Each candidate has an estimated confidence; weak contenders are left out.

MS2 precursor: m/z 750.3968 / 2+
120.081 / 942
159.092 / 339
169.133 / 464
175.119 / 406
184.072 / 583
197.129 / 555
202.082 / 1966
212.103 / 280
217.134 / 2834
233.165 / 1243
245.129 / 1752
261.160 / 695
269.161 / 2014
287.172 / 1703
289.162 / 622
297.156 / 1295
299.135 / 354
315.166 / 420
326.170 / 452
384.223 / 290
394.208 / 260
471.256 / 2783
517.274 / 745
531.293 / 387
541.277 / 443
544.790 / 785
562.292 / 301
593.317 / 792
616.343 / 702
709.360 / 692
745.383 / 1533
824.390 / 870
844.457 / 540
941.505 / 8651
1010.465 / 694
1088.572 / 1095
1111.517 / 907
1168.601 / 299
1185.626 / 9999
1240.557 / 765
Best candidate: GGSLPFPVEVVENR - 99%
PTMs: none; Chemical formula: C67H106N18O21; Precursor error: +0.7 ppm; Explained intensity: 81%; Backbone bonds with an ion: 10 of 13; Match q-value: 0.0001; Protein match: Protein translocase subunit SecD (secD, Q55610); Protein's organism: Synechocystis sp.; Precursor neutral mass: 1498.779 Da; Order not fixed by the main ion series: G1-S3, V11-E12
Interpreted peaks:
120.081 / 942 [F immonium]
159.092 / 339 [unassigned]
169.133 / 464 [internal PV-28]
175.119 / 406 [y1]
184.072 / 583 [b3-18]
197.129 / 555 [internal PV]
202.082 / 1966 [b3]
212.103 / 280 [unassigned]
217.134 / 2834 [internal PF-28]
233.165 / 1243 [unassigned]
245.129 / 1752 [internal PF]
261.160 / 695 [unassigned]
269.161 / 2014 [unassigned]
287.172 / 1703 [a4]
289.162 / 622 [y2]
297.156 / 1295 [b4-18]
299.135 / 354 [unassigned]
315.166 / 420 [b4]
326.170 / 452 [internal PVE]
384.223 / 290 [unassigned]
394.208 / 260 [b5-18]
471.256 / 2783 [y8^2]
517.274 / 745 [y4]
531.293 / 387 [unassigned]
541.277 / 443 [b6-18]
544.790 / 785 [y9^2]
562.292 / 301 [unassigned]
593.317 / 792 [y10^2]
616.343 / 702 [y5]
709.360 / 692 [unassigned]
745.383 / 1533 [y6]
824.390 / 870 [unassigned]
844.457 / 540 [y7]
941.505 / 8651 [y8]
1010.465 / 694 [unassigned]
1088.572 / 1095 [y9]
1111.517 / 907 [unassigned]
1168.601 / 299 [y10-17]
1185.626 / 9999 [y10]
1240.557 / 765 [unassigned]

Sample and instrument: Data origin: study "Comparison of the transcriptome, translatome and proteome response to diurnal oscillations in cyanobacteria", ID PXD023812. The sample material stems from Synechocystis sp. PCC 6803 substr. GT-I. Conditions of this sample: strain: PCC 6803 substrain GT-I; material: cells; medium: BG-11; setting: turbidostat photobioreactor, artificial day-night light regime, 7% CO2. Proteins were digested with trypsin. Mass spectrometer: Q Exactive HF. Fragmentation method: HCD.